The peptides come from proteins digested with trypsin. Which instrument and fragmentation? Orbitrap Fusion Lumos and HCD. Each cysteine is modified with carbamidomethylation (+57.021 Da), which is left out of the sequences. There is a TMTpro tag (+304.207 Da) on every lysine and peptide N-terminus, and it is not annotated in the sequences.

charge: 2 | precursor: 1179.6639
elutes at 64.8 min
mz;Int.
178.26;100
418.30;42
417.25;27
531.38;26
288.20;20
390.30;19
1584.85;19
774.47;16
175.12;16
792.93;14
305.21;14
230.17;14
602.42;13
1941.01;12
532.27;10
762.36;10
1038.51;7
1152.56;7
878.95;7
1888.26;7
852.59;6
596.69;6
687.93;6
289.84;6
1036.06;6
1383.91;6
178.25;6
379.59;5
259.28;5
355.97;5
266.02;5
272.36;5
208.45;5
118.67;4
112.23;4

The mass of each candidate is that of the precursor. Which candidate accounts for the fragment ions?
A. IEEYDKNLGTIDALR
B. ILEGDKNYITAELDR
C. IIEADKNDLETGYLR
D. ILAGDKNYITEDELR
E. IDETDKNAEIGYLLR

D (ILAGDKNYITEDELR). Count of matched b and y ions: 5 for A, 5 for B, 6 for C, 15 for D and 5 for E.

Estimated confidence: confident
Fragment assignments: y1 175.12, y2 288.20, whole tag 305.21, a1 390.30, y3 417.25, b1 418.30, b2 531.38, y4 532.27, b3 602.42, y6 762.36, b5 774.47, y10^2+ 792.93, y12^2+ 878.95, b13^2+ 1036.06, y8 1038.51, y9 1152.56, y10 1584.85